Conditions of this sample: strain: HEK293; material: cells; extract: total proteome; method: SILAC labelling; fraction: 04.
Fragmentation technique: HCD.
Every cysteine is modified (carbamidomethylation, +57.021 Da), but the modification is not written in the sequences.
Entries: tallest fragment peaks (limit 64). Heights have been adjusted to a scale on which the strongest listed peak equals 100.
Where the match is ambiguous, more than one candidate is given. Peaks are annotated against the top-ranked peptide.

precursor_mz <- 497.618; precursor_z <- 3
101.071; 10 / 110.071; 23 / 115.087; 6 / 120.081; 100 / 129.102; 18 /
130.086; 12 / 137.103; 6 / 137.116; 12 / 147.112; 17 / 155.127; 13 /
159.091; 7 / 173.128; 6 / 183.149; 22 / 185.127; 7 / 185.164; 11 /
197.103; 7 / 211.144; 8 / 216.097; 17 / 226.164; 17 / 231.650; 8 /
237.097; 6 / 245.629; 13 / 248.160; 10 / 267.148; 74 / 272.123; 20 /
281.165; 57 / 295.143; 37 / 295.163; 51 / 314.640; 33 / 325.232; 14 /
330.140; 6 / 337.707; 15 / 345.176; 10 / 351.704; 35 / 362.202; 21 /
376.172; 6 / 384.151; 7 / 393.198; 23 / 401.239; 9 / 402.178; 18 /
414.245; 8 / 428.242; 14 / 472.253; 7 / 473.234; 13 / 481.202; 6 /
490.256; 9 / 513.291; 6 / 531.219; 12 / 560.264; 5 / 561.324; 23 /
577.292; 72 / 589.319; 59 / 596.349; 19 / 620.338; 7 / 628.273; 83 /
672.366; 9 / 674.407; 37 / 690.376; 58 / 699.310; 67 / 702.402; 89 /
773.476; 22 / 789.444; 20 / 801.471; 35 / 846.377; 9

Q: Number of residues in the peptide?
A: The peptide is 13 residues long.

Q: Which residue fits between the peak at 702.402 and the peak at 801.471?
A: That is a gap of 99.069, so it matches valine (V) (residue mass 99.068).

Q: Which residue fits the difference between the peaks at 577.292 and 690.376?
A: The match is leucine or isoleucine (L/I): gap 113.084, residue mass 113.084.

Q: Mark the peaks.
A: 147.112 -> y1 +K, 248.160 -> y2 +T, 362.202 -> y3 +N, 577.292 -> y5 +SQ, 690.376 -> y6 +L, 789.444 -> y7 +V, 237.097 -> b2 +[+42.0106]-GH, 393.198 -> b3 +R, 197.103 -> b3 2+, 245.629 -> b4 2+ +P, 589.319 -> b5 +V, 295.163 -> b5 2+, 702.402 -> b6 +L, 351.704 -> b6 2+, 801.471 -> b7 +V, 401.239 -> b7 2+, 129.102 -> y1-H2O, 130.086 -> y1-NH3, 345.176 -> y3-NH3, 472.253 -> y4-H2O, 560.264 -> y5-NH3, 672.366 -> y6-H2O, 376.172 -> b3-NH3, 561.324 -> a5, 674.407 -> a6, 773.476 -> a7, 216.097 -> int(SQ), 330.140 -> int(SQN), 101.071 -> imm(Q), 110.071 -> imm(H)

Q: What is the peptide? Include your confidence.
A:
- [+42.0106]-GHRPVLVLSQNTK	0.99

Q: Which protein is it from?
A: T-complex protein 1 subunit gamma (CCT3, P49368), residues 3 to 15.

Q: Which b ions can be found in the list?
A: b2, b3, b4, b5, b6 and b7.

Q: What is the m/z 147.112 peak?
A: The ion at m/z 147.112 is y1, corresponding to the last residue (K), charge 1+.

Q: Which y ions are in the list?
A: y1, y2, y3, y5, y6 and y7.